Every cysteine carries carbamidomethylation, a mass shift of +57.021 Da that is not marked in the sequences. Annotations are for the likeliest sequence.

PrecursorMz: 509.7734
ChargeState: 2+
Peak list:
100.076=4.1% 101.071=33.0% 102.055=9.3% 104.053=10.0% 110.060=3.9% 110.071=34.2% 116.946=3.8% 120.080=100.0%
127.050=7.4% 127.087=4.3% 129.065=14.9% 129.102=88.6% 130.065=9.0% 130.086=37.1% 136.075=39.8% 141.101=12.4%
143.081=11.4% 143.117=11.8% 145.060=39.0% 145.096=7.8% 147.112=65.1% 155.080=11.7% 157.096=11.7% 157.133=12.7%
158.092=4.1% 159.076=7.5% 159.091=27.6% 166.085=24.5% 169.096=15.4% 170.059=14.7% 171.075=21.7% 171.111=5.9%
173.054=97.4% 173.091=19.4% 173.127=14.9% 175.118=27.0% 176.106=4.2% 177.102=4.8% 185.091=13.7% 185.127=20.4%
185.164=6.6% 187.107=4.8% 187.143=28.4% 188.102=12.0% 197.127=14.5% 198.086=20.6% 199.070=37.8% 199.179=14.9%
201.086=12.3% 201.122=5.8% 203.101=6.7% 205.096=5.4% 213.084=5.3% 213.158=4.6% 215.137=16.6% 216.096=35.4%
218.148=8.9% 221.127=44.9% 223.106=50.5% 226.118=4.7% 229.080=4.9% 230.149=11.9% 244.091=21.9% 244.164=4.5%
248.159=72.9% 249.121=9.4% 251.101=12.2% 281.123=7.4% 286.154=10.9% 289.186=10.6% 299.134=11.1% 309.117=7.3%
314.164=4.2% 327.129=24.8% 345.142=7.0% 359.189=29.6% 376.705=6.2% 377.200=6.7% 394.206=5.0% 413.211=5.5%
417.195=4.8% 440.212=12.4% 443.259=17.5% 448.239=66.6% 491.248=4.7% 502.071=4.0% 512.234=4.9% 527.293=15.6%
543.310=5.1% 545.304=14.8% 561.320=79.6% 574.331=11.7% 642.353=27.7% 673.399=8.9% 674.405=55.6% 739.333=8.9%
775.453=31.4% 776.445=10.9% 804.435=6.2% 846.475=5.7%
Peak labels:
147.112	y1 +K
248.159	y2 +T
377.200	y3 +E
448.239	y4 +A
561.320	y5 +L
674.405	y6 +L
775.453	y7 +T
173.054	b2 +N[Deamidated]G
244.091	b3 +A
345.142	b4 +T
129.102	y1-H2O
130.086	y1-NH3
230.149	y2-H2O
359.189	y3-H2O
543.310	y5-H2O
443.259	y9-H2O 2+
327.129	b4-H2O
440.212	b5-H2O
145.060	a2
216.096	a3
102.055	imm E
Leading candidate: N[Deamidated]GATLLAETK (99%)
PTMs: deamidation on N1; Error: -2.0 ppm; Matched intensity: 43%; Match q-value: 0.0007; Stretches of unproven order: N1-G2

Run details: For digestion, trypsin was used. Which instrument? Q Exactive. Charge deconvolution was applied to those fragments whose charge was readable.